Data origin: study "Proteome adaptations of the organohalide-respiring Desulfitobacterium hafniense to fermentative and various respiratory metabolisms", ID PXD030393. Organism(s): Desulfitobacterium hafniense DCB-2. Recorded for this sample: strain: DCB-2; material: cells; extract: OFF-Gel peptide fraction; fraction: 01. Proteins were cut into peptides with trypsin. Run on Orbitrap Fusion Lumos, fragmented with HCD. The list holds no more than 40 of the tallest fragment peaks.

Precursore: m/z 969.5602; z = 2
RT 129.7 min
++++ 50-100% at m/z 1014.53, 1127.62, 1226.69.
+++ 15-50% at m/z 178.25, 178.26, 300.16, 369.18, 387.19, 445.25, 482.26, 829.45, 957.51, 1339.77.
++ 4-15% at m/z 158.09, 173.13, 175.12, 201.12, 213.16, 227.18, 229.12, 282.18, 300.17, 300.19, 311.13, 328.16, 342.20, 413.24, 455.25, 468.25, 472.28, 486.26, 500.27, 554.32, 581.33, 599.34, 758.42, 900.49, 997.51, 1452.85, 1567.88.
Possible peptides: {"VSLADLIVLGGAAAIEQAAR": 0.99}
PTMs: none
Molecular formula: C85H148N24O27
Calculated mass: 1937.0946 Da
Precursor error: +5.8 ppm
Matched intensity: 77%
Bond coverage: 13 of 19
Source protein: Catalase-peroxidase (katG, Q24YU1)
Residues: 527-546
Precursor neutral mass: 1937.106 Da
Stretches of unproven order: V1-L3, A14-E16, Q17-A19
Assigned peaks: 1014.53 = y11, 1127.62 = y12, 1226.69 = y13, 957.51 = y10, 1339.77 = y14, 300.16 = LAD internal, 829.45 = y8, 387.19 = SLAD internal, 445.25 = y4, 175.12 = y1, 282.18 = b3-H2O, 599.34 = b6, 201.12 = SL internal, 229.12 = DL internal, 342.20 = DLI internal, 1452.85 = y15, 758.42 = y7, 468.25 = b5-H2O, 1567.88 = y16, 173.13 = SL-CO internal, 997.51 = y11-NH3, 413.24 = LADL internal, 581.33 = b6-H2O, 486.26 = b5, 900.49 = y9, 300.19 = b3, 213.16 = IV internal, 300.17 = y3-NH3, 227.18 = LI internal, 158.09 = y1-NH3